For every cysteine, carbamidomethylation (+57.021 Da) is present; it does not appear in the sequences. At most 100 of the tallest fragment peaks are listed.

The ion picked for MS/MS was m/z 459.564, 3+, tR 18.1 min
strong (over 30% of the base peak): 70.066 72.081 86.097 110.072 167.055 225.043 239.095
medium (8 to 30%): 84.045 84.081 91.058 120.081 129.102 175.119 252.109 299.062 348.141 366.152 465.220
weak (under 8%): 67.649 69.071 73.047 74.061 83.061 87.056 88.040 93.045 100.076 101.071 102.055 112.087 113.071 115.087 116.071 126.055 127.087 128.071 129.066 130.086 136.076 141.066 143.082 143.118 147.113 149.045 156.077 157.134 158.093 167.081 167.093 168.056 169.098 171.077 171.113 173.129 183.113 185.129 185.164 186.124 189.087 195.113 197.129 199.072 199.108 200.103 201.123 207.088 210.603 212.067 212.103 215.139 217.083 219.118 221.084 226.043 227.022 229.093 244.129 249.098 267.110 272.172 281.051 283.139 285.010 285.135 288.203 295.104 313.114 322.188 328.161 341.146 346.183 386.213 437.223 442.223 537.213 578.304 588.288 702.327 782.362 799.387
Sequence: HNNVIPNEHFR, confident
Calculated monoisotopic mass: 1375.6745 Da
Intensity explained: 51%
Backbone bonds with an ion: 8 of 10
Residues whose order the peaks leave open: H1-N2, E8-H9
Assigned peaks: 175.119 = y1 | 322.188 = y2 | 588.288 = y4 | 702.327 = y5 | 799.387 = y6 | 252.109 = b2 | 366.152 = b3 | 465.220 = b4 | 578.304 = b5 | 158.093 = y1-NH3 | 442.223 = y3-NH3 | 782.362 = y6-NH3 | 348.141 = b3-H2O | 437.223 = a4 | 212.103 = internal PN | 229.093 = internal NN | 249.098 = internal EH-H2O | 267.110 = internal EH | 285.135 = internal HF | 328.161 = internal NNV | 341.146 = internal PNE | 70.066 = immonium P | 72.081 = immonium V | 84.045 = immonium E-H2O | 86.097 = immonium L/I | 87.056 = immonium N | 102.055 = immonium E | 110.072 = immonium H | 112.087 = immonium R-NH3 | 120.081 = immonium F

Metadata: Digest: trypsin. Fragmented by HCD.